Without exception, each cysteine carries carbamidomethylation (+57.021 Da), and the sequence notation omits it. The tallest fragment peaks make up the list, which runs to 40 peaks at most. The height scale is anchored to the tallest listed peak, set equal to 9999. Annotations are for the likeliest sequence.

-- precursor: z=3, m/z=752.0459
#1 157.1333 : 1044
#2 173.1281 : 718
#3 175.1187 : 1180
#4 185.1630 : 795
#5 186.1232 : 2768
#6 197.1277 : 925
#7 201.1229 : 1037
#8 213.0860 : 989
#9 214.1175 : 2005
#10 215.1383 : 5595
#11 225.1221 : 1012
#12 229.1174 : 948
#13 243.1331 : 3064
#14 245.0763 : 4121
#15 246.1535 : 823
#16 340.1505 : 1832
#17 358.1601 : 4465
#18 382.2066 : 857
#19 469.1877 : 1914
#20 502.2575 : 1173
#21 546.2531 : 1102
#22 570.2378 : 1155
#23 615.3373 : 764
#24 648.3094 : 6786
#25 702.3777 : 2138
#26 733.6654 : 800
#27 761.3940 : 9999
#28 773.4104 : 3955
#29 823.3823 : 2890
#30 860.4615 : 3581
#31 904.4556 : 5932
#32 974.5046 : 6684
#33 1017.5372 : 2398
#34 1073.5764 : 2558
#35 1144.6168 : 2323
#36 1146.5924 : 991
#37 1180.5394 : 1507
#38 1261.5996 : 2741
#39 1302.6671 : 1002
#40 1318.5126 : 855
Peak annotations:
- 175.1187: y1
- 186.1232: int(VN-CO)
- 213.0860: int(DP)
- 214.1175: int(VN)
- 215.1383: a2
- 225.1221: b2-H2O
- 243.1331: b2
- 245.0763: int(ED)
- 246.1535: y2
- 340.1505: b3-H2O
- 358.1601: b3
- 382.2066: int(PGVQ)
- 570.2378: b5
- 648.3094: y5
- 761.3940: y6
- 823.3823: b8
- 860.4615: y7
- 974.5046: y8
- 1073.5764: y9
- 1144.6168: y10
- 1180.5394: b12
- 1261.5996: b13-H2O
- 1302.6671: y12
Candidates, best first:
1. LEDPDPGVQSAAVNVICELAR with an M+1 precursor (confidence 90%)
Elemental formula: C95H157N27O34S | Theoretical neutral mass: 2252.1107 Da | Matched intensity: 72% | Bonds covered: 13 of 20 | From protein: AP-3 complex subunit delta-1 (AP3D1, O14617) | Residues: 192-212 | Protein's organism: Homo sapiens | Precursor neutral mass: 2253.116 Da (M+1 peak)

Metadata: Sample organism: Homo sapiens. Sample conditions: strain: HCA2-hTert; material: primary fibroblasts; genotype: ATG7 knockout; treatment: heavy SILAC labeling (13C6 Arg, 13C6 Lys); time: 4 days of labeling; medium: SILAC MEM with 15% dialyzed FBS; setting: confluent quiescent culture. For digestion, trypsin was used. MS2 fragmentation method: HCD.